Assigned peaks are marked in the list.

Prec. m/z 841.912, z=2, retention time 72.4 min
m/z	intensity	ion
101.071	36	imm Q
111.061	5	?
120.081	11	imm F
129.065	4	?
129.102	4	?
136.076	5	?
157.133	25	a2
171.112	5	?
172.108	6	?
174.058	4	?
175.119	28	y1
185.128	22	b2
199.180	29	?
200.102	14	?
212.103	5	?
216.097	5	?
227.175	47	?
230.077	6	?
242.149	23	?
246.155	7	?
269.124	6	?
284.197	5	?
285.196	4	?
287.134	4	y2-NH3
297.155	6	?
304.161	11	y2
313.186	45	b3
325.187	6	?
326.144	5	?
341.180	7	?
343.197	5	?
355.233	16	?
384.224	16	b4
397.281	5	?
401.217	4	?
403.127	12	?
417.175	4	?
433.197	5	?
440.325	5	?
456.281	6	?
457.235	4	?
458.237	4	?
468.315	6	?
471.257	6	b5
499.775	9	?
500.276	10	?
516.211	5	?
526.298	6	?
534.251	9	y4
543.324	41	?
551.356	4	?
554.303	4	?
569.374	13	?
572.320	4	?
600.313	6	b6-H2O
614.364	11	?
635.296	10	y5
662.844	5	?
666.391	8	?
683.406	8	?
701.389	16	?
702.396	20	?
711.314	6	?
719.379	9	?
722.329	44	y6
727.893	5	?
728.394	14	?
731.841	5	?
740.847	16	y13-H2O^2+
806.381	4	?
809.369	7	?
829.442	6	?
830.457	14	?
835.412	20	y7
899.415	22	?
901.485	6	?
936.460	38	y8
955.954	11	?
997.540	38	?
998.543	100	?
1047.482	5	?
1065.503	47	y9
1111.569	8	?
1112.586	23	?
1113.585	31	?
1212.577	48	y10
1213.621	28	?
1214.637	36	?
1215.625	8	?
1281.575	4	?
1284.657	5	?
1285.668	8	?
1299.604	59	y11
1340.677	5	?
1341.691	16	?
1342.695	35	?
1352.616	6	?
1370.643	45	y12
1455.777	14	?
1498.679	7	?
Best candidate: ALQASFETLSTTEER, near certain, 99%
Mods: none | Chemical formula: C71H115N19O28 | Calculated monoisotopic mass: 1681.8159 Da | Bond coverage: 12 of 14 | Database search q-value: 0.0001 | Organism: Marchantia polymorpha | Observed mass: 1681.809 Da
Likely co-fragmented peptide: LLIGATNPAQSAPGTIR/2 at m/z 840.48, with b2 227.18, b4 397.28, b5 468.32, y5 543.32, y6 614.36, b7 683.41, y7 701.39, y10 997.54

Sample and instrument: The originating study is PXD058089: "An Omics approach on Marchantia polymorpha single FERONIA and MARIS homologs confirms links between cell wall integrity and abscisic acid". The origin of the sample is Marchantia polymorpha. Sample conditions: run type: fraction series; material: thallus with rhizoids; pooled conditions: Tak-1, Tak-2, Mpfer-1, Mpmri-1; extract: strong cation exchange fractionation; fraction: SCX fraction 6. The enzyme used for digestion was trypsin. How were the spectra acquired? On Q Exactive Plus, using HCD.